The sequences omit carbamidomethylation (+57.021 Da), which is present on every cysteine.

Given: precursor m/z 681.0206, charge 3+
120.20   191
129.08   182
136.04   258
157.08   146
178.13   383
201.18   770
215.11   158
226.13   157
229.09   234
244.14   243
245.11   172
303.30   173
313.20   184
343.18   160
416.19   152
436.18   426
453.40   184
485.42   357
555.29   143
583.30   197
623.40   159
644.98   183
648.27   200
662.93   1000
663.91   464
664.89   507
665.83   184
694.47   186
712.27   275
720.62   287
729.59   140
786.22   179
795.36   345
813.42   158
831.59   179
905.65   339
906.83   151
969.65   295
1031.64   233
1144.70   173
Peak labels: y2 +RK = 303.30; y5 +FEN[+0.9840] = 694.47; y6 +H = 831.59; y8 +EA = 1031.64; y9 +I = 1144.70; y11^2 +AL = 664.89; b2 +DL = 229.09; b3 +N = 343.18; y6-H2O = 813.42; a2 = 201.18; imm F = 120.20
Sequence: DLNELQALIEAHFEN[+0.9840]RK
Match confidence: 95%
Competing matches: none close
PTMs: deamidation on N15
Explained intensity: 28%
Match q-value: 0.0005
Protein match: Troponin T, cardiac muscle (TNNT2, P45379)
Protein positions: 108-124
Species: Homo sapiens
Order taken from the database: D1-L2, E4-Q6, A7-L8, E10-A11, F13-N15, R16-K17

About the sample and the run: Organism: Homo sapiens. The proteins were cleaved with trypsin. The measurements used Orbitrap Fusion as the mass spectrometer and HCD for fragmentation. Fragment tolerance: 0.5 m/z.